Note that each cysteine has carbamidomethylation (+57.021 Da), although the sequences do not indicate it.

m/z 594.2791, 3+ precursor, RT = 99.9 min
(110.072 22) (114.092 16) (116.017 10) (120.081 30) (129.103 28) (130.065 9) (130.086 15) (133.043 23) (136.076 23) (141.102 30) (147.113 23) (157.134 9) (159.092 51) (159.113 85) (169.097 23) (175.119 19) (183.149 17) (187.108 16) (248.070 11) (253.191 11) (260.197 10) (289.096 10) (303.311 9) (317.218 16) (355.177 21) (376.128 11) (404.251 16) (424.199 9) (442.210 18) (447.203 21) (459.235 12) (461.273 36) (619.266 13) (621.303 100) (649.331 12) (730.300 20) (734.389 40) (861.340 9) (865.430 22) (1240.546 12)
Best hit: SVPAWSCQMICGSGLK
Conf.: near certain
Molecular formula: C75H121N21O23S3; Calculated mass: 1779.8106 Da; Intensity explained: 68%; Backbone bonds with an ion: 10 of 15; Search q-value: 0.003; Neutral mass: 1779.815 Da; Residues whose order the peaks leave open: S1-V2, P3-W5, S6-Q8
Peak labels:
129.10: y1-H2O+
130.09: y1-NH3+
133.04: Imm-C(cam)
147.11: y1+
159.09: Imm-W
159.11: y3++
169.10: b2-H2O+
187.11: b2+
248.07: SC internal
260.20: y2+
289.10: CQ internal
317.22: y3+
355.18: PAW internal
376.13: SCQ internal
404.25: y4+
442.21: PAWS internal
461.27: y5+
621.30: y6+
730.30: PAWSCQ internal
734.39: y7+
865.43: y8+
1240.55: y11+

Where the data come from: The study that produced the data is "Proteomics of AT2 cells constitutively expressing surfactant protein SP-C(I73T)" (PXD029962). Organism of origin: Mus musculus. Protease: trypsin. Run on Q Exactive HF, fragmented with HCD.